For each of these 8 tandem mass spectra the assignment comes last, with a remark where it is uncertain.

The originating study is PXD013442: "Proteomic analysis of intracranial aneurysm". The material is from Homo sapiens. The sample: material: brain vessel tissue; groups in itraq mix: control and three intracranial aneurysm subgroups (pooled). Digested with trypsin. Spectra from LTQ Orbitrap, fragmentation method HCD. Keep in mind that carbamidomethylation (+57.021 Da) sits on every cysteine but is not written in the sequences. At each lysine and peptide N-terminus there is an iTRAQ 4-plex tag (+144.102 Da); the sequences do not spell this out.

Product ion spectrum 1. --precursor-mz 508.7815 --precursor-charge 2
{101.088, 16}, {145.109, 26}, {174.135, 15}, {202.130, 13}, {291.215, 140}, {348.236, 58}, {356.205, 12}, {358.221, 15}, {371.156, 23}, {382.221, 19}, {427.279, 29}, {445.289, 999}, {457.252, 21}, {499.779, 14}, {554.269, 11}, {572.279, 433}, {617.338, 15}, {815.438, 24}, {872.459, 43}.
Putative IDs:
* GPTGDPGK - high
Peaks accounted for:
{101.088, 16} n/a, {145.109, 26} tag ion, {174.135, 15} a1, {202.130, 13} b1, {291.215, 140} y1, {348.236, 58} y2, {356.205, 12} n/a, {358.221, 15} n/a, {371.156, 23} internal PTGD, {382.221, 19} b3-H2O, {427.279, 29} y3-H2O, {445.289, 999} y3, {457.252, 21} b4, {499.779, 14} parent-H2O(2+), {554.269, 11} b5-H2O, {572.279, 433} b5, {617.338, 15} y5, {815.438, 24} y7, {872.459, 43} n/a.

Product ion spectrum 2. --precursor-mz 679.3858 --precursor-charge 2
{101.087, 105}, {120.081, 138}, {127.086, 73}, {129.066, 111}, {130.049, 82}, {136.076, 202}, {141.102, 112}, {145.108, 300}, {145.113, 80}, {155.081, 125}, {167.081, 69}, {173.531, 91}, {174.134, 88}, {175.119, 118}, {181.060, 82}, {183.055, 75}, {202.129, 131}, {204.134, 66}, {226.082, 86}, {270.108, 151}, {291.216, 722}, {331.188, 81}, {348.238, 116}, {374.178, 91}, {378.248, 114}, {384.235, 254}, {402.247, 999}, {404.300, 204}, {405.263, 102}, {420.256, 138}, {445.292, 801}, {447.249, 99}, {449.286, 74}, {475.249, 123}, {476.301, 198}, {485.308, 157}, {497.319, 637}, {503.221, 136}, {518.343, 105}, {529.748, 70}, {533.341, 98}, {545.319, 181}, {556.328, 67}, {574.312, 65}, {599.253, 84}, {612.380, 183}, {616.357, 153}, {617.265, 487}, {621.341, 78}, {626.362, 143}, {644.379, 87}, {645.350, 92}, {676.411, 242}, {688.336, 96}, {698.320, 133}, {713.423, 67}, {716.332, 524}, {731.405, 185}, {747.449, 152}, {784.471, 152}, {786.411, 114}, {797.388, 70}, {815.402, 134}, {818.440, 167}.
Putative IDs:
* GLCVATPVQLR - fairly high
Peaks accounted for:
{101.087, 105} n/a, {120.081, 138} n/a, {127.086, 73} n/a, {129.066, 111} n/a, {130.049, 82} n/a, {136.076, 202} n/a, {141.102, 112} n/a, {145.108, 300} tag ion, {145.113, 80} n/a, {155.081, 125} n/a, {167.081, 69} n/a, {173.531, 91} n/a, {174.134, 88} a1, {175.119, 118} y1, {181.060, 82} n/a, {183.055, 75} n/a, {202.129, 131} b1, {204.134, 66} n/a, {226.082, 86} n/a, {270.108, 151} n/a, {291.216, 722} n/a, {331.188, 81} n/a, {348.238, 116} n/a, {374.178, 91} n/a, {378.248, 114} n/a, {384.235, 254} n/a, {402.247, 999} n/a, {404.300, 204} n/a, {405.263, 102} n/a, {420.256, 138} n/a, {445.292, 801} n/a, {447.249, 99} a3, {449.286, 74} n/a, {475.249, 123} b3, {476.301, 198} n/a, {485.308, 157} n/a, {497.319, 637} y4-H2O, {503.221, 136} n/a, {518.343, 105} n/a, {529.748, 70} n/a, {533.341, 98} n/a, {545.319, 181} n/a, {556.328, 67} n/a, {574.312, 65} b4, {599.253, 84} n/a, {612.380, 183} y5, {616.357, 153} n/a, {617.265, 487} n/a, {621.341, 78} n/a, {626.362, 143} n/a, {644.379, 87} n/a, {645.350, 92} b5, {676.411, 242} n/a, {688.336, 96} n/a, {698.320, 133} n/a, {713.423, 67} y6, {716.332, 524} n/a, {731.405, 185} n/a, {747.449, 152} n/a, {784.471, 152} y7, {786.411, 114} n/a, {797.388, 70} n/a, {815.402, 134} n/a, {818.440, 167} n/a.

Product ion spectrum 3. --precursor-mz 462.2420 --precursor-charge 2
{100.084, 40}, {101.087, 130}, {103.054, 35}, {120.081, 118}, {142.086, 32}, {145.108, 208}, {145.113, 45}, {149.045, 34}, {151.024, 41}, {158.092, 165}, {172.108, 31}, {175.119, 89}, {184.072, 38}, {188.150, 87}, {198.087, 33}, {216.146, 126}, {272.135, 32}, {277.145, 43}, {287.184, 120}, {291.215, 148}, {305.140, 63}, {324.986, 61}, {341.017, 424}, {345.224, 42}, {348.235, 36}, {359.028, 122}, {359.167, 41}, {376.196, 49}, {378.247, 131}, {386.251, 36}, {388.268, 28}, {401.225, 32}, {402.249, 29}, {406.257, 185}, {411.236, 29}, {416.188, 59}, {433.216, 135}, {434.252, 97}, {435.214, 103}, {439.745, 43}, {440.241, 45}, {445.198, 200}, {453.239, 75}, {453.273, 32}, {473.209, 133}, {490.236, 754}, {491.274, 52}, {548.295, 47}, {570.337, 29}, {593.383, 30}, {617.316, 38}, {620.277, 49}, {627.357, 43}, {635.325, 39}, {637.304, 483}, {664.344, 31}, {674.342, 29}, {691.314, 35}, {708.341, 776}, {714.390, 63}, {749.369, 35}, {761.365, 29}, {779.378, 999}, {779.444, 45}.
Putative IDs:
* AAFGGSGGR - high
Peaks accounted for:
{100.084, 40} n/a, {101.087, 130} n/a, {103.054, 35} n/a, {120.081, 118} imm. F, {142.086, 32} n/a, {145.108, 208} tag ion, {145.113, 45} n/a, {149.045, 34} n/a, {151.024, 41} n/a, {158.092, 165} y1-NH3, {172.108, 31} n/a, {175.119, 89} y1, {184.072, 38} n/a, {188.150, 87} a1, {198.087, 33} n/a, {216.146, 126} b1, {272.135, 32} y3-NH3, {277.145, 43} n/a, {287.184, 120} b2, {291.215, 148} n/a, {305.140, 63} n/a, {324.986, 61} n/a, {341.017, 424} n/a, {345.224, 42} n/a, {348.235, 36} n/a, {359.028, 122} n/a, {359.167, 41} y4-NH3, {376.196, 49} y4, {378.247, 131} n/a, {386.251, 36} n/a, {388.268, 28} n/a, {401.225, 32} n/a, {402.249, 29} n/a, {406.257, 185} a3, {411.236, 29} n/a, {416.188, 59} y5-NH3, {433.216, 135} y5, {434.252, 97} b3, {435.214, 103} n/a, {439.745, 43} n/a, {440.241, 45} n/a, {445.198, 200} n/a, {453.239, 75} parent-H2O(2+), {453.273, 32} n/a, {473.209, 133} y6-NH3, {490.236, 754} y6, {491.274, 52} b4, {548.295, 47} b5, {570.337, 29} n/a, {593.383, 30} n/a, {617.316, 38} b6-H2O, {620.277, 49} y7-NH3, {627.357, 43} n/a, {635.325, 39} b6, {637.304, 483} y7, {664.344, 31} n/a, {674.342, 29} b7-H2O, {691.314, 35} y8-NH3, {708.341, 776} y8, {714.390, 63} n/a, {749.369, 35} b8, {761.365, 29} n/a, {779.378, 999} n/a, {779.444, 45} n/a.

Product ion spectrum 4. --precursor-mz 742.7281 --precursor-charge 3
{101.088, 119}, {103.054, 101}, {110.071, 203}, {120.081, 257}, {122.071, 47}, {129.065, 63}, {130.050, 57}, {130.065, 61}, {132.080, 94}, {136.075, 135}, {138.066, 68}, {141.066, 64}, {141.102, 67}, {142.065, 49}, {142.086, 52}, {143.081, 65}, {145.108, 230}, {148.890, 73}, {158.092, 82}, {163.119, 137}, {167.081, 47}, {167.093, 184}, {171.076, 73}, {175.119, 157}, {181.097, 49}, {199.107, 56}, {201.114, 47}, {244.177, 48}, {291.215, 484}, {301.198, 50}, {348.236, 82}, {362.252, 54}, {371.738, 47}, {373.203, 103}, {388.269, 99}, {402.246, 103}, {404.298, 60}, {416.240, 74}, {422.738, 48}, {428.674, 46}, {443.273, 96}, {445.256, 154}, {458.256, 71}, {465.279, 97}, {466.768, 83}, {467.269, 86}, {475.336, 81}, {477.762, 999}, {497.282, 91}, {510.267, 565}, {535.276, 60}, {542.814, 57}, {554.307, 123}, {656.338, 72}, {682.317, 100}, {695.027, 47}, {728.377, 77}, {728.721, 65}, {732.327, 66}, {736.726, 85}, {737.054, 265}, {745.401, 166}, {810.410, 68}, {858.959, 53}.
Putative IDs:
* RDTVEVALEDKGDSTFR - high
Peaks accounted for:
{101.088, 119} n/a, {103.054, 101} n/a, {110.071, 203} n/a, {120.081, 257} imm. F, {122.071, 47} n/a, {129.065, 63} n/a, {130.050, 57} n/a, {130.065, 61} n/a, {132.080, 94} n/a, {136.075, 135} n/a, {138.066, 68} n/a, {141.066, 64} n/a, {141.102, 67} n/a, {142.065, 49} n/a, {142.086, 52} n/a, {143.081, 65} n/a, {145.108, 230} tag ion, {148.890, 73} n/a, {158.092, 82} y1-NH3, {163.119, 137} n/a, {167.081, 47} n/a, {167.093, 184} n/a, {171.076, 73} n/a, {175.119, 157} y1, {181.097, 49} n/a, {199.107, 56} n/a, {201.114, 47} n/a, {244.177, 48} n/a, {291.215, 484} n/a, {301.198, 50} n/a, {348.236, 82} n/a, {362.252, 54} n/a, {371.738, 47} n/a, {373.203, 103} b5(2+), {388.269, 99} n/a, {402.246, 103} n/a, {404.298, 60} n/a, {416.240, 74} b2, {422.738, 48} b6(2+), {428.674, 46} n/a, {443.273, 96} n/a, {445.256, 154} internal DKG, {458.256, 71} b7(2+), {465.279, 97} n/a, {466.768, 83} n/a, {467.269, 86} n/a, {475.336, 81} n/a, {477.762, 999} y7(2+), {497.282, 91} n/a, {510.267, 565} y4, {535.276, 60} y8(2+), {542.814, 57} n/a, {554.307, 123} n/a, {656.338, 72} y10(2+), {682.317, 100} y6, {695.027, 47} n/a, {728.377, 77} b5-NH3, {728.721, 65} n/a, {732.327, 66} n/a, {736.726, 85} parent-H2O(3+), {737.054, 265} parent-NH3(3+), {745.401, 166} b5, {810.410, 68} n/a, {858.959, 53} b13(2+).

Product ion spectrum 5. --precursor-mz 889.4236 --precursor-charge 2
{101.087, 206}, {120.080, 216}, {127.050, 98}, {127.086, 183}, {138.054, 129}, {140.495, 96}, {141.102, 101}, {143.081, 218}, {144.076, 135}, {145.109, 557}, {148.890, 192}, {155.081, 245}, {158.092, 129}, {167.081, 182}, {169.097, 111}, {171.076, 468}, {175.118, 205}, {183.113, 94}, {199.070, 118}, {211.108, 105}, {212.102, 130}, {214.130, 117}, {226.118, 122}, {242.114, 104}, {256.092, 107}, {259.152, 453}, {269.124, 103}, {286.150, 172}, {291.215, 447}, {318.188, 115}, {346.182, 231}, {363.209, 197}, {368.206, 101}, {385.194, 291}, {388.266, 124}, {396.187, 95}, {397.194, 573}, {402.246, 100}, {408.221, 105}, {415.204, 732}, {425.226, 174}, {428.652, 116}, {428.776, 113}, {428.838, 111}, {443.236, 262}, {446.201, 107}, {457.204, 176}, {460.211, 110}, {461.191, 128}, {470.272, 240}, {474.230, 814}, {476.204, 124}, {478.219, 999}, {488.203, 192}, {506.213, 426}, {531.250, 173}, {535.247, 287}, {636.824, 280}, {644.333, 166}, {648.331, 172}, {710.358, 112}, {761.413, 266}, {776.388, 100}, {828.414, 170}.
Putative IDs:
* NSCPPTSELLGTSDR - high
Peaks accounted for:
{101.087, 206} n/a, {120.080, 216} n/a, {127.050, 98} n/a, {127.086, 183} n/a, {138.054, 129} n/a, {140.495, 96} n/a, {141.102, 101} n/a, {143.081, 218} n/a, {144.076, 135} n/a, {145.109, 557} tag ion, {148.890, 192} n/a, {155.081, 245} n/a, {158.092, 129} y1-NH3, {167.081, 182} n/a, {169.097, 111} n/a, {171.076, 468} n/a, {175.118, 205} y1, {183.113, 94} n/a, {199.070, 118} n/a, {211.108, 105} n/a, {212.102, 130} n/a, {214.130, 117} n/a, {226.118, 122} n/a, {242.114, 104} n/a, {256.092, 107} n/a, {259.152, 453} b1, {269.124, 103} n/a, {286.150, 172} n/a, {291.215, 447} n/a, {318.188, 115} a2, {346.182, 231} b2, {363.209, 197} n/a, {368.206, 101} n/a, {385.194, 291} n/a, {388.266, 124} n/a, {396.187, 95} n/a, {397.194, 573} n/a, {402.246, 100} n/a, {408.221, 105} n/a, {415.204, 732} n/a, {425.226, 174} n/a, {428.652, 116} n/a, {428.776, 113} n/a, {428.838, 111} n/a, {443.236, 262} n/a, {446.201, 107} n/a, {457.204, 176} n/a, {460.211, 110} y4-H2O, {461.191, 128} n/a, {470.272, 240} n/a, {474.230, 814} n/a, {476.204, 124} n/a, {478.219, 999} n/a, {488.203, 192} b3-H2O, {506.213, 426} b3, {531.250, 173} n/a, {535.247, 287} y5, {636.824, 280} y12(2+), {644.333, 166} n/a, {648.331, 172} y6, {710.358, 112} n/a, {761.413, 266} y7, {776.388, 100} n/a, {828.414, 170} n/a.

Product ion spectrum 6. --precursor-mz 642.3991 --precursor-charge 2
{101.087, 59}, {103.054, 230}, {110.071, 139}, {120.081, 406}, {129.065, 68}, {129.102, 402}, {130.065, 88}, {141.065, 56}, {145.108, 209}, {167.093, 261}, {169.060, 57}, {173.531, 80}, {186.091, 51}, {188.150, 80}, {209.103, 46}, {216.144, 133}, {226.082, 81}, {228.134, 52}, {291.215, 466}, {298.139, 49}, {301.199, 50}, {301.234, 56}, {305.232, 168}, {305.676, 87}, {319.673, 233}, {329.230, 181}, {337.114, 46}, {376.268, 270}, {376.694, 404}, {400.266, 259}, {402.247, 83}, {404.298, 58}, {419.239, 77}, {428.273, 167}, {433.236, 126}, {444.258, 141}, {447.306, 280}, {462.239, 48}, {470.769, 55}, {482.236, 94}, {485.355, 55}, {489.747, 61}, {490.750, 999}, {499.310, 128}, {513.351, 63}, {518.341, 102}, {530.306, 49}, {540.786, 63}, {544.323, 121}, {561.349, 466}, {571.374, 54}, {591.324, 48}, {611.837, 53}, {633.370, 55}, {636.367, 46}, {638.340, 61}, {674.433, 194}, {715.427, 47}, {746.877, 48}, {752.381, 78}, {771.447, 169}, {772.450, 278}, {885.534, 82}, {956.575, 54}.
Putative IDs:
* ALALGALQNIR - fairly high
Peaks accounted for:
{101.087, 59} n/a, {103.054, 230} n/a, {110.071, 139} n/a, {120.081, 406} n/a, {129.065, 68} n/a, {129.102, 402} n/a, {130.065, 88} n/a, {141.065, 56} n/a, {145.108, 209} tag ion, {167.093, 261} n/a, {169.060, 57} n/a, {173.531, 80} n/a, {186.091, 51} n/a, {188.150, 80} a1, {209.103, 46} n/a, {216.144, 133} b1, {226.082, 81} n/a, {228.134, 52} n/a, {291.215, 466} n/a, {298.139, 49} n/a, {301.199, 50} n/a, {301.234, 56} a2, {305.232, 168} n/a, {305.676, 87} n/a, {319.673, 233} n/a, {329.230, 181} b2, {337.114, 46} n/a, {376.268, 270} n/a, {376.694, 404} n/a, {400.266, 259} b3, {402.247, 83} y3, {404.298, 58} n/a, {419.239, 77} n/a, {428.273, 167} n/a, {433.236, 126} n/a, {444.258, 141} n/a, {447.306, 280} n/a, {462.239, 48} n/a, {470.769, 55} n/a, {482.236, 94} n/a, {485.355, 55} a4, {489.747, 61} n/a, {490.750, 999} n/a, {499.310, 128} n/a, {513.351, 63} b4, {518.341, 102} n/a, {530.306, 49} y4, {540.786, 63} n/a, {544.323, 121} n/a, {561.349, 466} n/a, {571.374, 54} n/a, {591.324, 48} n/a, {611.837, 53} n/a, {633.370, 55} n/a, {636.367, 46} n/a, {638.340, 61} n/a, {674.433, 194} n/a, {715.427, 47} n/a, {746.877, 48} n/a, {752.381, 78} n/a, {771.447, 169} y7, {772.450, 278} n/a, {885.534, 82} n/a, {956.575, 54} n/a.

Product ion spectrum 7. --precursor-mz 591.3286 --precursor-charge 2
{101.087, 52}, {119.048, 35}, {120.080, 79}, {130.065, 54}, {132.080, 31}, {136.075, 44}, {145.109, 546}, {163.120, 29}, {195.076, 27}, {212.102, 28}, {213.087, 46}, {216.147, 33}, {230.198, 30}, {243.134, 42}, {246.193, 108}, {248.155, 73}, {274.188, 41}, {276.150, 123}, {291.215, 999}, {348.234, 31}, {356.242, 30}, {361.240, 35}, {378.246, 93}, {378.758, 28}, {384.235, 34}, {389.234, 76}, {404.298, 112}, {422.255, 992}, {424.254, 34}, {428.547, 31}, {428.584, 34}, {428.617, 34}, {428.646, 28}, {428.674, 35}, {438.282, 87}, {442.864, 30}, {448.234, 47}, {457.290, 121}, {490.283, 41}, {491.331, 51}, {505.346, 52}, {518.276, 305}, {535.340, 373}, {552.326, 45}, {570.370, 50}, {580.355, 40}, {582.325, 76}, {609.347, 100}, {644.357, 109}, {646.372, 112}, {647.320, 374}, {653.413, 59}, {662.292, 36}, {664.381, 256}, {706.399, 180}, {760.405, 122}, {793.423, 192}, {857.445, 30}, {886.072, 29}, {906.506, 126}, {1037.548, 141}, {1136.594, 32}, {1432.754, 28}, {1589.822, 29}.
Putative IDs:
* MLEEIMK - high
Peaks accounted for:
{101.087, 52} n/a, {119.048, 35} n/a, {120.080, 79} n/a, {130.065, 54} n/a, {132.080, 31} n/a, {136.075, 44} n/a, {145.109, 546} tag ion, {163.120, 29} n/a, {195.076, 27} n/a, {212.102, 28} n/a, {213.087, 46} n/a, {216.147, 33} n/a, {230.198, 30} n/a, {243.134, 42} internal LE, {246.193, 108} n/a, {248.155, 73} a1, {274.188, 41} y1-NH3, {276.150, 123} b1, {291.215, 999} y1, {348.234, 31} n/a, {356.242, 30} n/a, {361.240, 35} a2, {378.246, 93} n/a, {378.758, 28} n/a, {384.235, 34} n/a, {389.234, 76} b2, {404.298, 112} n/a, {422.255, 992} y2, {424.254, 34} n/a, {428.547, 31} n/a, {428.584, 34} n/a, {428.617, 34} n/a, {428.646, 28} n/a, {428.674, 35} n/a, {438.282, 87} n/a, {442.864, 30} n/a, {448.234, 47} n/a, {457.290, 121} n/a, {490.283, 41} a3, {491.331, 51} n/a, {505.346, 52} n/a, {518.276, 305} b3, {535.340, 373} y3, {552.326, 45} n/a, {570.370, 50} n/a, {580.355, 40} n/a, {582.325, 76} parent-H2O(2+), {609.347, 100} n/a, {644.357, 109} n/a, {646.372, 112} y4-H2O, {647.320, 374} b4, {653.413, 59} n/a, {662.292, 36} n/a, {664.381, 256} y4, {706.399, 180} n/a, {760.405, 122} b5, {793.423, 192} y5, {857.445, 30} n/a, {886.072, 29} n/a, {906.506, 126} y6, {1037.548, 141} n/a, {1136.594, 32} n/a, {1432.754, 28} n/a, {1589.822, 29} n/a.

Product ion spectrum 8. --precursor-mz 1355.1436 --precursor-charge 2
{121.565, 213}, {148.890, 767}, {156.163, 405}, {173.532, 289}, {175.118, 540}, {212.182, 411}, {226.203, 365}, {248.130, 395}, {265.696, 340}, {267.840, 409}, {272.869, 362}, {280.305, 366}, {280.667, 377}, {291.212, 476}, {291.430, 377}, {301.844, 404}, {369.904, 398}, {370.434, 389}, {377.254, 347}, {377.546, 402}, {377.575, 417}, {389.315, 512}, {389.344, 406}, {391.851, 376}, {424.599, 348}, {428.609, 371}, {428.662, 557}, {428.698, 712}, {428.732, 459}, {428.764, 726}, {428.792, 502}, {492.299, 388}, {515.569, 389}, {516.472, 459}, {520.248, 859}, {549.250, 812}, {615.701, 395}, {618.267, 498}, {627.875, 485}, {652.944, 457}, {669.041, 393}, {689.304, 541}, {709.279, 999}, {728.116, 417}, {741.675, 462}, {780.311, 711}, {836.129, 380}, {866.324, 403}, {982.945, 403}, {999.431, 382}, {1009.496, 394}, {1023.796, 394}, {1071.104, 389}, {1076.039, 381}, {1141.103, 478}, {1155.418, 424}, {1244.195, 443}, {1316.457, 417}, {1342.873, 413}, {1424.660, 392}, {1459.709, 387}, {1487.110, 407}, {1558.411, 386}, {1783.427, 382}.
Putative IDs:
* MSGECAPNVSVSVSTSHTTISGGGSR - low
Peaks accounted for:
{121.565, 213} n/a, {148.890, 767} n/a, {156.163, 405} n/a, {173.532, 289} n/a, {175.118, 540} y1, {212.182, 411} n/a, {226.203, 365} n/a, {248.130, 395} n/a, {265.696, 340} n/a, {267.840, 409} n/a, {272.869, 362} n/a, {280.305, 366} n/a, {280.667, 377} n/a, {291.212, 476} n/a, {291.430, 377} n/a, {301.844, 404} n/a, {369.904, 398} n/a, {370.434, 389} n/a, {377.254, 347} n/a, {377.546, 402} n/a, {377.575, 417} n/a, {389.315, 512} n/a, {389.344, 406} n/a, {391.851, 376} n/a, {424.599, 348} n/a, {428.609, 371} n/a, {428.662, 557} n/a, {428.698, 712} n/a, {428.732, 459} n/a, {428.764, 726} n/a, {428.792, 502} n/a, {492.299, 388} n/a, {515.569, 389} n/a, {516.472, 459} n/a, {520.248, 859} y6, {549.250, 812} b4, {615.701, 395} n/a, {618.267, 498} n/a, {627.875, 485} n/a, {652.944, 457} n/a, {669.041, 393} n/a, {689.304, 541} n/a, {709.279, 999} b5, {728.116, 417} n/a, {741.675, 462} n/a, {780.311, 711} b6, {836.129, 380} n/a, {866.324, 403} n/a, {982.945, 403} n/a, {999.431, 382} n/a, {1009.496, 394} n/a, {1023.796, 394} n/a, {1071.104, 389} n/a, {1076.039, 381} n/a, {1141.103, 478} n/a, {1155.418, 424} n/a, {1244.195, 443} n/a, {1316.457, 417} n/a, {1342.873, 413} n/a, {1424.660, 392} n/a, {1459.709, 387} n/a, {1487.110, 407} n/a, {1558.411, 386} n/a, {1783.427, 382} n/a.